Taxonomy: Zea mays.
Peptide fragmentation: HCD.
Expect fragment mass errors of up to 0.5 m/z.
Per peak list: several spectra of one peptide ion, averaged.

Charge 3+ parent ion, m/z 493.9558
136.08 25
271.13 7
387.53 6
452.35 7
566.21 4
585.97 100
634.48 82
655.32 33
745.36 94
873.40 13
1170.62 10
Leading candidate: IVPPAEKPATTSLR (fairly confident, 90%)
PTMs: none | Molecular formula: C66H114N18O20 | Share of listed intensity explained: 89% | Backbone bonds with an ion: 5 of 13 | Order not fixed by the main ion series: I1-V2, P4-E6, P8-A9, T10-R14
Peak annotations:
136.08 25 y(2)-H2O 2+ or y(2)-NH3 2+
271.13 7 y(2)-NH3
387.53 6 ?
452.35 7 b(9) 2+
566.21 4 ?
585.97 100 y(11) 2+
634.48 82 y(12) 2+
655.32 33 ?
745.36 94 y(7)
873.40 13 y(8)
1170.62 10 y(11)